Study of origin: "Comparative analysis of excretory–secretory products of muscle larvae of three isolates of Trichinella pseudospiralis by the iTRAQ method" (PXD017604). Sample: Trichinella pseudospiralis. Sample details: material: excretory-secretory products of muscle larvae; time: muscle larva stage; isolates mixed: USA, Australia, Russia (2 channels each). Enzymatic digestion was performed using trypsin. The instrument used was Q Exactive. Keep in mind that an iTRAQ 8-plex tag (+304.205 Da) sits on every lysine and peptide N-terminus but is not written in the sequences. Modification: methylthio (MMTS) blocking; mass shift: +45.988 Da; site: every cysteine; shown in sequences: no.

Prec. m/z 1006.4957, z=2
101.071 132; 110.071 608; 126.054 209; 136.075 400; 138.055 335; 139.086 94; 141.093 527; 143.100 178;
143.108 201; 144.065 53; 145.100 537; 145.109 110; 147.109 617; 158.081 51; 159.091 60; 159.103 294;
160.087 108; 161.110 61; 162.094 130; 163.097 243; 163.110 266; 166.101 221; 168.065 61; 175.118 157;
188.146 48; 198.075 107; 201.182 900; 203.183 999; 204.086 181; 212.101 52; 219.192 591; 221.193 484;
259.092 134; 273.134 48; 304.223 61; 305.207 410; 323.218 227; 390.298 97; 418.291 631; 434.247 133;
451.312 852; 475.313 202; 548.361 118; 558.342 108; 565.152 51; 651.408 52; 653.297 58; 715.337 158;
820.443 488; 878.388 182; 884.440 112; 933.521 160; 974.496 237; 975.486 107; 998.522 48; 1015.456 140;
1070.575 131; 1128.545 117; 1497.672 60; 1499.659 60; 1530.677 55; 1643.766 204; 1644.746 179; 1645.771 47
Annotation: 110.071 is imm. H; 136.075 is imm. Y; 305.207 is cleaved tag; 390.298 is a1; 418.291 is b1; 451.312 is y1; 475.313 is b2; 715.337 is y3; 820.443 is b5-CH4SO; 878.388 is y4; 884.440 is b5; 933.521 is b6-CH4SO; 1015.456 is y5; 1070.575 is b7-CH4SO; 1128.545 is y6; 1497.672 is b10-CH4SO; 1530.677 is y10-CH4SO
Proposed sequence: LGM(ox)FDLHYCDK
Conf.: almost certain
Modifications: oxidation on M3
Calculated monoisotopic mass: 2010.9827 Da
Intensity explained: 33%
Protein's organism: Bos taurus
Order not fixed by the main ion series: M3-D5, C9-D10